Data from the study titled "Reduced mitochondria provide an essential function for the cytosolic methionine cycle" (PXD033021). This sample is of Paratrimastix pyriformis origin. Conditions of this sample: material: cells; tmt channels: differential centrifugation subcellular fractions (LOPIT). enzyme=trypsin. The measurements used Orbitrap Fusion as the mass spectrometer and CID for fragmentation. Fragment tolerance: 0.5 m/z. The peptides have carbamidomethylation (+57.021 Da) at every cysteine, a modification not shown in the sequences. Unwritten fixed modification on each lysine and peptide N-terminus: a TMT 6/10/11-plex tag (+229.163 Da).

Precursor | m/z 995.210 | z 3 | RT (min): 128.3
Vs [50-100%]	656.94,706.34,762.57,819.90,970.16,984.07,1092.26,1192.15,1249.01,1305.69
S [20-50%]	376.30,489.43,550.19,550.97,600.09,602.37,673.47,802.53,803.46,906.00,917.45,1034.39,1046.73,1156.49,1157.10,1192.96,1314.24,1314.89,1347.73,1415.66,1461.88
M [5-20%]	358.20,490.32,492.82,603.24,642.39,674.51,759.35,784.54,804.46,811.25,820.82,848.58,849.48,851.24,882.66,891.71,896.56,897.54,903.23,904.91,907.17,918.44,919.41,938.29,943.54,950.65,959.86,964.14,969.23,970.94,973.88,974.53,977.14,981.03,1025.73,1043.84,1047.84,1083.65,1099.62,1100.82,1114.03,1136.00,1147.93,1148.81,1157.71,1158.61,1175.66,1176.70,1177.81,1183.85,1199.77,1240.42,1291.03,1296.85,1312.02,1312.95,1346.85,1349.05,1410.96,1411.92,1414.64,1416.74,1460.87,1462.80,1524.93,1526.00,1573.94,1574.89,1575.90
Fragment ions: 376.30: y1, 489.43: y2, 673.47: y4, 802.53: y5, 917.45: y6, 1046.73: y7, 1175.66: y8, 1460.87: y11, 1573.94: y12, 358.20: b1, 492.82: b6 2+, 1099.62: b7, 550.19: b7 2+, 600.09: b8 2+, 762.57: b11 2+, 819.90: b12 2+, 904.91: b14 2+, 1034.39: b16 2+, 1156.49: b18 2+, 784.54: y5-H2O, 602.37: b3 or y3, 490.32: y2 isotope, 674.51: y4 isotope, 803.46: y5 isotope, 918.44: y6 isotope, 1047.84: y7 isotope, 1176.70: y8 isotope, 1574.89: y12 isotope
Interpretation: QPFRPEDVIVLNGNEEDEALLK [0.99]
Theoretical neutral mass: 2982.6068 Da | Share of listed intensity explained: 32% | Cleavages seen: 14 of 21 | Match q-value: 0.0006 | Taxon: Paratrimastix pyriformis | Precursor neutral mass: 2982.608 Da